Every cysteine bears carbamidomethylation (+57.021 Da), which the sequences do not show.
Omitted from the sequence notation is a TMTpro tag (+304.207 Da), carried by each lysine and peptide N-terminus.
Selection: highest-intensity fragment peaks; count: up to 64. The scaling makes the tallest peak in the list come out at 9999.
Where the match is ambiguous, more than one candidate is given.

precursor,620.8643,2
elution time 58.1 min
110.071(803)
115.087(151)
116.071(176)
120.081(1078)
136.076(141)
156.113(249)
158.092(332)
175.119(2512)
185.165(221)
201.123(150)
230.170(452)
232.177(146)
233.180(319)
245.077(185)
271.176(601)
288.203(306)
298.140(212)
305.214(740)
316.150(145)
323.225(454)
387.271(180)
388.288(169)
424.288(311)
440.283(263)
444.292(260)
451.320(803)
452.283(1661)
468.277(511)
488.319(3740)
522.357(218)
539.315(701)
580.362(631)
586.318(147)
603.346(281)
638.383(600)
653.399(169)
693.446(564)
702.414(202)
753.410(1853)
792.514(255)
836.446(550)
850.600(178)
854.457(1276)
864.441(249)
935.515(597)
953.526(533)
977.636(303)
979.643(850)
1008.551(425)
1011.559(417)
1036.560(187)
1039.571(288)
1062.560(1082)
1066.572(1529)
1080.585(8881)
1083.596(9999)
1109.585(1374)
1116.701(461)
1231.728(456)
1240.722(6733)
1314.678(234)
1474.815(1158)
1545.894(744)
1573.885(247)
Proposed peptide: YAVDTVLR, probability 99%
PTMs: only the fixed ones | Molecular formula: C50[13C]7H94N12[15N]2O16 | Calculated monoisotopic mass: 1239.7148 Da | Precursor mass error: -0.6 ppm | Share of listed intensity explained: 38% | Bonds covered: 7 of 7 | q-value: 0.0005 | Protein: Brevican core protein (Bcan, P55068) | Observed mass: 1239.714 Da
Peak assignments:
110.071(803) <?>
115.087(151) <?>
116.071(176) <?>
120.081(1078) <?>
136.076(141) <imm(Y)>
156.113(249) <?>
158.092(332) <y1-17>
175.119(2512) <y1>
185.165(221) <?>
201.123(150) <?>
230.170(452) <?>
232.177(146) <?>
233.180(319) <?>
245.077(185) <?>
271.176(601) <y2-17>
288.203(306) <y2>
298.140(212) <int. VDT-18>
305.214(740) <tag ion>
316.150(145) <int. VDT>
323.225(454) <?>
387.271(180) <y3>
388.288(169) <?>
424.288(311) <?>
440.283(263) <a1>
444.292(260) <?>
451.320(803) <?>
452.283(1661) <?>
468.277(511) <b1>
488.319(3740) <y4>
522.357(218) <?>
539.315(701) <b2>
580.362(631) <?>
586.318(147) <y5-17>
603.346(281) <y5>
638.383(600) <b3>
653.399(169) <?>
693.446(564) <?>
702.414(202) <y6>
753.410(1853) <b4>
792.514(255) <?>
836.446(550) <b5-18>
850.600(178) <?>
854.457(1276) <b5>
864.441(249) <?>
935.515(597) <b6-18>
953.526(533) <b6>
977.636(303) <?>
979.643(850) <?>
1008.551(425) <?>
1011.559(417) <?>
1036.560(187) <?>
1039.571(288) <?>
1062.560(1082) <?>
1066.572(1529) <?>
1080.585(8881) <?>
1083.596(9999) <?>
1109.585(1374) <?>
1116.701(461) <?>
1231.728(456) <?>
1240.722(6733) <precursor>
1314.678(234) <?>
1474.815(1158) <?>
1545.894(744) <?>
1573.885(247) <?>

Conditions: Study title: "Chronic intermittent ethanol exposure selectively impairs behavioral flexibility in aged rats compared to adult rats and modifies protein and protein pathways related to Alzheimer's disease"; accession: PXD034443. The sample was obtained from Rattus norvegicus. Sample conditions: material: hippocampus; time: aged (70 weeks old at start); tmt mix: ethanol gavage and water gavage rats; fraction: 4. Protein digestion was performed with trypsin. Measured on Q Exactive HF.